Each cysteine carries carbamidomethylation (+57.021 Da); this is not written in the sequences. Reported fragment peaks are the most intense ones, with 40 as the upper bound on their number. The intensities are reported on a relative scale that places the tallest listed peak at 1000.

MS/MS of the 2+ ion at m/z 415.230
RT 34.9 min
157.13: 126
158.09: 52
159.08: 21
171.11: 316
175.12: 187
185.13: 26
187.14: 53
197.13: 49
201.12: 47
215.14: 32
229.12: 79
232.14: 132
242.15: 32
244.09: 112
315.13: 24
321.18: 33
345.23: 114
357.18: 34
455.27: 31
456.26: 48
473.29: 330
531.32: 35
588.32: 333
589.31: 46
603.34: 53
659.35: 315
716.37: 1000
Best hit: LGADQLGR
Conf.: confident, 99%
Competing matches: none in contention
Elemental formula: C34H60N12O12; Intensity explained: 84%; Backbone bonds with an ion: 7 of 7; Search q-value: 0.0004; Protein: DHHA2 domain-containing protein (THAPSDRAFT_24568, B8CAU4); Location: 873-880; Neutral mass: 828.445 Da; Residues the ladder does not order: none
Labelled peaks: 175.12 = y1; 232.14 = y2; 345.23 = y3; 473.29 = y4; 588.32 = y5; 659.35 = y6; 716.37 = y7; 171.11 = b2; 242.15 = b3; 357.18 = b4; 158.09 = y1-NH3; 455.27 = y4-H2O; 456.26 = y4-NH3; 244.09 = internal-DQ; 315.13 = internal-ADQ

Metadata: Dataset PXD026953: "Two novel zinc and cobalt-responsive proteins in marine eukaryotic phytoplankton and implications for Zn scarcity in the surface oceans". Sample details: organism: Thalassiosira pseudonana; strain: CCMP1335; material: whole cells; treatment: cobalt added (no zinc); time: log phase; medium: EDTA-buffered trace metal seawater medium. Cleavage enzyme: trypsin. The data come from Q Exactive.